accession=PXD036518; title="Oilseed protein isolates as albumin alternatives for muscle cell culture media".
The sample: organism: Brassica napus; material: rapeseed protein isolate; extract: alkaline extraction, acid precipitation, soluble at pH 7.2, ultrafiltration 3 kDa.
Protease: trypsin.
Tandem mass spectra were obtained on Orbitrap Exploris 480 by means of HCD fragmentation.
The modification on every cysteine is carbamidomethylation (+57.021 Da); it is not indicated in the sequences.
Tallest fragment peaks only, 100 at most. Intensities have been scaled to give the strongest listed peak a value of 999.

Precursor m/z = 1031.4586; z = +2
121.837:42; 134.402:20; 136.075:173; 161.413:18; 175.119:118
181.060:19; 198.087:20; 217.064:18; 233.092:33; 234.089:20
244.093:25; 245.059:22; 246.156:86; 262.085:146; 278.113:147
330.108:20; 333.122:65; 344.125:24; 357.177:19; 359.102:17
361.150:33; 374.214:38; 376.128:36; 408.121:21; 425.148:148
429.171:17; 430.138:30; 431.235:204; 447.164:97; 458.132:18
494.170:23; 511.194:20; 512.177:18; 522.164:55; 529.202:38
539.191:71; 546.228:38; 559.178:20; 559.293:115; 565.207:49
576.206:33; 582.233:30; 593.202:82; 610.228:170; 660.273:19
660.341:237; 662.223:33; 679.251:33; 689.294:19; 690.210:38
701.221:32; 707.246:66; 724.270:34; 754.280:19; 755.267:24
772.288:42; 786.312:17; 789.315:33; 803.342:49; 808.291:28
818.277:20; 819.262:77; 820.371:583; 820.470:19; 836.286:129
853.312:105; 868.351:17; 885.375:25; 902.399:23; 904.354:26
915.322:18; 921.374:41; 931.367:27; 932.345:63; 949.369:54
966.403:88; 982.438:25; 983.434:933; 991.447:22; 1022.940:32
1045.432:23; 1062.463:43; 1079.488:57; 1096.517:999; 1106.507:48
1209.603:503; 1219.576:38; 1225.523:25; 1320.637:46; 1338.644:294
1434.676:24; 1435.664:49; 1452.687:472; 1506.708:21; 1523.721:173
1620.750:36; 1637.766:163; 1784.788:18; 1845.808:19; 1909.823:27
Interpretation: YNM[Oxidation]NANEILYCTQGQAR
Reliability: secure
Elemental formula: C85H132N26O30S2; Share of listed intensity explained: 85%; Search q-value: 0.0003; Measured neutral mass: 2060.903 Da; Residues whose order the peaks leave open: Y1-N2
Matched peaks:
ion	m/z
imm. Y	136.075
y1	175.119
int. NM[Oxidation]-CO	234.089
int. NE	244.093
y2	246.156
int. NM[Oxidation]	262.085
b2	278.113
int. M[Oxidation]NA	333.122
int. NEI	357.177
b3-CH4SO	361.150
y3	374.214
int. NM[Oxidation]N	376.128
b3-NH3	408.121
b3	425.148
int. NANE	429.171
y4	431.235
int. NM[Oxidation]NA	447.164
a4	511.194
b4-NH3	522.164
b4	539.191
b5-CH4SO	546.228
y5	559.293
a5	582.233
b5-NH3	593.202
b5	610.228
b6-CH4SO	660.273
y6	660.341
b6-NH3	707.246
b6	724.270
b7-CH4SO	789.315
y7-NH3	803.342
y7	820.371
b7-NH3	836.286
b7	853.312
b8-CH4SO	902.399
b8-NH3	949.369
b8	966.403
y8	983.434
precursor-NH3(2+)	1022.940
b9-NH3	1062.463
b9	1079.488
y9	1096.517
y10	1209.603
b10-NH3	1225.523
y11-H2O	1320.637
y11	1338.644
y12-H2O	1434.676
y12-NH3	1435.664
y12	1452.687
y13-NH3	1506.708
y13	1523.721
y14-NH3	1620.750
y14	1637.766
y15	1784.788